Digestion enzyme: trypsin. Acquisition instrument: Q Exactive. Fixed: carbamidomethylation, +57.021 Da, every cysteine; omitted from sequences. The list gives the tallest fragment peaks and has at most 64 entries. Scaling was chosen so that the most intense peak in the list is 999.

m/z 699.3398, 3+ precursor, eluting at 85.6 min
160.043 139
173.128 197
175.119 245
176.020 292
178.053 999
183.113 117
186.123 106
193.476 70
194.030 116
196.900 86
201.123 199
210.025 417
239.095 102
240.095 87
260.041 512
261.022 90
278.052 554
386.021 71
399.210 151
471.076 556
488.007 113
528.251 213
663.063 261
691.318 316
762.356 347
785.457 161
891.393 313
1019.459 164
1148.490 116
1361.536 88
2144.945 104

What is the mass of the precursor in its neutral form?
2094.998 Da, calculated as (m/z − 1.00728) × 3.

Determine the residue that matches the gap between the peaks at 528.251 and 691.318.
The match is tyrosine (Y): gap 163.067, residue mass 163.063.

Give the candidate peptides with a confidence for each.
* LSAGKLSQYEQEAYESHR	confident

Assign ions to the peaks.
* 173.128 = a2
* 175.119 = y1
* 183.113 = b2-18
* 201.123 = b2
* 399.210 = y3
* 528.251 = y4
* 691.318 = y5
* 762.356 = y6
* 785.457 = b8
* 891.393 = y7
* 1019.459 = y8
* 1148.490 = y9

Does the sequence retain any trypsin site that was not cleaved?
1 (after K5).

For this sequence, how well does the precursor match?
Since the calculated m/z is 699.3396, the error works out to +0.2 ppm.

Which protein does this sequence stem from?
Ubiquitin-like domain-containing protein (LtaPh_2522800, A0A640KJV3, Leishmania tarentolae), residues 17 to 34.